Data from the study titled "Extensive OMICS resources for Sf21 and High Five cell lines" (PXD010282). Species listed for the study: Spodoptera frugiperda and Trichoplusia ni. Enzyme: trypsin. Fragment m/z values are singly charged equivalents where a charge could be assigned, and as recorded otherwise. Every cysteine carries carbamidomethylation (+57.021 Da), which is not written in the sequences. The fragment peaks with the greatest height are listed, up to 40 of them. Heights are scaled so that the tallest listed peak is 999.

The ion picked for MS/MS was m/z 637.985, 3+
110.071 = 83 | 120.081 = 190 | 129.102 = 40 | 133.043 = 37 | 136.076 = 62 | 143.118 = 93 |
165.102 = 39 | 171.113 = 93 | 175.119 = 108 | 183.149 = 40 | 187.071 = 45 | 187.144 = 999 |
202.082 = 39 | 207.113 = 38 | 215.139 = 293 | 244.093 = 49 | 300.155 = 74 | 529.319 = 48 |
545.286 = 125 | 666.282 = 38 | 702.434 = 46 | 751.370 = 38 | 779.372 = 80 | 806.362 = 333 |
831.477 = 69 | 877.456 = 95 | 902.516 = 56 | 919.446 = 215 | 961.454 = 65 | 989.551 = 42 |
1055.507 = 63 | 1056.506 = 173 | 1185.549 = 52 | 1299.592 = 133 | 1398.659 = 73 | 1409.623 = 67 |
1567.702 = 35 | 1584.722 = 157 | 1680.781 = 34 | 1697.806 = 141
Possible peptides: {"TLLGEVNEHITCPLCR": "90%", "TLIGEVNEHITCPLCR": "10%"}
Theoretical neutral mass: 1910.9343 Da
Share of listed intensity explained: 74%
Bond coverage: 10 of 15
Neutral mass: 1910.933 Da
Order not fixed by the main ion series: T1-L2, G4-E5, T11-C12, P13-C15
Interpreted peaks for the first candidate: [(110.07, "immonium H"), (133.04, "immonium C(cam)"), (143.12, "LG-CO internal"), (171.11, "LG internal"), (175.12, "y(1)"), (187.07, "GE internal"), (187.14, "a(2)"), (215.14, "b(2)"), (244.09, "NE internal"), (300.16, "LGE internal"), (545.29, "y(4)"), (806.36, "y(6)"), (919.45, "y(7)"), (1056.51, "y(8)"), (1185.55, "y(9)"), (1299.59, "y(10)"), (1398.66, "y(11)"), (1567.70, "y(13)-NH3"), (1584.72, "y(13)"), (1680.78, "y(14)-NH3"), (1697.81, "y(14)")]